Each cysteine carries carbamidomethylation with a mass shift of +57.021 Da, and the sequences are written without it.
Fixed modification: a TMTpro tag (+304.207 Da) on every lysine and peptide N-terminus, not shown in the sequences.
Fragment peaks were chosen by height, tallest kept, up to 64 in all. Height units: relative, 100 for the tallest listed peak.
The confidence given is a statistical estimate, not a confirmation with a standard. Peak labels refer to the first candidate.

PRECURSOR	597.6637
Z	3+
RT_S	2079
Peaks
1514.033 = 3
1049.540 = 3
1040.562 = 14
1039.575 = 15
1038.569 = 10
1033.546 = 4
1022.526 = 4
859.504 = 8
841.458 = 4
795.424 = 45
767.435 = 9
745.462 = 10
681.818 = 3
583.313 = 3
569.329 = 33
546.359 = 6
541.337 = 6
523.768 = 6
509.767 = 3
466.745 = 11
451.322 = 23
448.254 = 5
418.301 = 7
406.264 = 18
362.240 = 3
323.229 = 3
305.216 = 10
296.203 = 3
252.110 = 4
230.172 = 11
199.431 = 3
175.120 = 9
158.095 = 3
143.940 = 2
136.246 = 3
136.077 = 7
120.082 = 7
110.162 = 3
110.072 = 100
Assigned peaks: 451.322 [y1 +K]; 745.462 [y3 +FF]; 859.504 [y4 +N]; 406.264 [b1 +T]; 569.329 [b2 +Y]; 795.424 [b4 +PE]; 466.745 [b5^2 +H]; 523.768 [b6^2 +N]; 541.337 [a2]; 767.435 [a4]; 252.110 [HN internal]; 110.072 [Imm-H]; 120.082 [Imm-F]; 136.077 [Imm-Y]; 305.216 [whole tag]
Suggested sequence: TYPEHNFFK (prob. 99%)
Mods: only the fixed ones
Molecular formula: C73[13C]14H125N15[15N]4O21
Precursor mass error: +2.5 ppm
Explained intensity: 70%
Cleavages seen: 6 of 8
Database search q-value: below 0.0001
Species: Mus musculus
Order not shown by the fragments: P3-E4

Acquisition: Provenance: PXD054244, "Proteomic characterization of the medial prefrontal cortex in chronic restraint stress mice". Material from Mus musculus was analysed. Sample conditions: material: medial prefrontal cortex. Digestion protease: trypsin. Mass spectrometer: Orbitrap Fusion Lumos.